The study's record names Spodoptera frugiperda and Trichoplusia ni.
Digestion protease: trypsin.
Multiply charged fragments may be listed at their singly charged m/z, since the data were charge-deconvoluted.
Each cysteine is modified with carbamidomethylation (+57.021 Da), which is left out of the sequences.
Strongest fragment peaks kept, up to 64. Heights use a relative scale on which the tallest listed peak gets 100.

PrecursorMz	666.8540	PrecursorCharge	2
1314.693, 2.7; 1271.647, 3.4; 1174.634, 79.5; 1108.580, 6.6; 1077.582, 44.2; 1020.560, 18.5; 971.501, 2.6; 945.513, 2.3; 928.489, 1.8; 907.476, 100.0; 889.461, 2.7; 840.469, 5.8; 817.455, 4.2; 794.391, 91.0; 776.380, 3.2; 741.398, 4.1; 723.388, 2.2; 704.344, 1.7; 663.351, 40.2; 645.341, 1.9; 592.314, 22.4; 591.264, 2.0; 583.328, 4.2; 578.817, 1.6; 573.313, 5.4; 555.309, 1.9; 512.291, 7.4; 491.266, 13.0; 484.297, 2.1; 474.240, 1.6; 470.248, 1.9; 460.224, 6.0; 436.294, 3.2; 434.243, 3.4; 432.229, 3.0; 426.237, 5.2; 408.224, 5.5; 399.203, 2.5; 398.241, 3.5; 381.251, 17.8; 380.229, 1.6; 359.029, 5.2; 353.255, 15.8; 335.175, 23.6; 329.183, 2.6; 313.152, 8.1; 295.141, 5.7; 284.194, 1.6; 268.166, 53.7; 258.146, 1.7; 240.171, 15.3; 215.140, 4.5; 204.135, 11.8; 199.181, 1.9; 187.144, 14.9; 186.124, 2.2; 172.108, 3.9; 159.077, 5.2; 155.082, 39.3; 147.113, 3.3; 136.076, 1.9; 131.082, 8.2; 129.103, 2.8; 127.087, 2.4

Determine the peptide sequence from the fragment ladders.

The precursor ion (m/z 666.8540, charge 2+) has a neutral mass of 1331.693 Da.

y ladder, read from the C-terminal end, beginning with water plus a proton (19.018):
y1 147.113: +128.095 = K
y2 204.135: +57.022 = G
y3 335.175: +131.040 = M
y4 434.243: +99.068 = V
y5 491.266: +57.023 = G
y6 592.314: +101.048 = T
y7 663.351: +71.037 = A
y8 794.391: +131.040 = M
y9 907.476: +113.085 = L/I
y10 1020.560: +113.084 = L/I
y11 1077.582: +57.022 = G
y12 1174.634: +97.052 = P
What remains between the final y ion and the whole peptide (MH+)? 158.07 = tentatively A + S, or G + T, order unknown

b ions read from the N-terminal end; the starting point is a proton (1.007):
b2 159.077: +158.070 = tentatively A + S, or G + T, order unknown
b4 313.152: +154.075 = tentatively G + P, order unknown
b5 426.237: +113.085 = L/I
b? 741.398: +315.161 = a gap, left open

Putting the steps together: [158.070]PGLLMATGVMGK. This is not a full sequence. L = Leu or Ile.

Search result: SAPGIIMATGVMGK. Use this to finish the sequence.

Gap 158.070 -> SA (158.069)
The peptide's calculated mass is 1331.694 Da.

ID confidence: 0.99
Marked peaks: y1 = 147.113; y2 = 204.135; y3 = 335.175; y4 = 434.243; y5 = 491.266; y6 = 592.314; y7 = 663.351; y8 = 794.391; y9 = 907.476; y10 = 1020.560; y11 = 1077.582; y12 = 1174.634; b2 = 159.077; b4 = 313.152; b5 = 426.237; b8 = 741.398; y1-H2O = 129.103; y2-H2O = 186.124; y5-NH3 = 474.240; y7-H2O = 645.341; y8-H2O = 776.380; y9-H2O = 889.461; y12-H2O^2+ = 578.817; b4-H2O = 295.141; b5-H2O = 408.224; b8-H2O = 723.388; a2 = 131.082; a5 = 398.241; int PG-CO = 127.087; int PG = 155.082; int TGV = 258.146; int PGI = 268.166; int ATGV = 329.183; int PGII = 381.251; int PGIIM = 512.291; int PGIIMA = 583.328